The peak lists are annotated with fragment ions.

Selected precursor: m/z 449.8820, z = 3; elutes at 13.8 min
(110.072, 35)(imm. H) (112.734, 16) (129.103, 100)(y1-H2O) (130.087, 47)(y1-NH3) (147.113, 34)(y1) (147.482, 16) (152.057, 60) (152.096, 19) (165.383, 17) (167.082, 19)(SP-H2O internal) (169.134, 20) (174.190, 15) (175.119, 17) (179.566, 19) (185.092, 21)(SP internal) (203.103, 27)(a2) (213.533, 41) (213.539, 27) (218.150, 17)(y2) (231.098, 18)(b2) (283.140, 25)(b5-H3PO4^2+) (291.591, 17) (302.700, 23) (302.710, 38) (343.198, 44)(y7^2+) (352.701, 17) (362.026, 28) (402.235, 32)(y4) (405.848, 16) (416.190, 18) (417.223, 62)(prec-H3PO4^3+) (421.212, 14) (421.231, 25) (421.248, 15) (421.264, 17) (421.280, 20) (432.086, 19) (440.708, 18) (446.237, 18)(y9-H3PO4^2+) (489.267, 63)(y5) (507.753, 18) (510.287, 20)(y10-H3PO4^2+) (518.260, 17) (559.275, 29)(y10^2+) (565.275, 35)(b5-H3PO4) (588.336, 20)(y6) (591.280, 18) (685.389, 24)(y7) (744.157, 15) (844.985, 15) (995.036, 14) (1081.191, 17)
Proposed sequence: TEKHS(ph)PVSPSAK (secure)
Modified residues: phosphorylation on S5 | Theoretical neutral mass: 1346.6231 Da | Mass error: +0.8 ppm | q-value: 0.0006 | Protein: Ankyrin-2 (ANK2, Q01484) | Position in protein: 1851-1862 | Species: Homo sapiens | Measured neutral mass: 1346.624 Da | Order not shown by the fragments: T1-E2, K3-S5, P9-S10

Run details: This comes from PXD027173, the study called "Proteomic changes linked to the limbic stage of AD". Material from Homo sapiens was analysed. The sample: material: brain tissue, hippocampal formation; clinical group: Alzheimer's disease (Braak stage III-IV); extract: Fe(III)-IMAC phosphopeptide enrichment. Digest: trypsin. The fragmentation method was HCD, and the measurements were made on Q Exactive HF.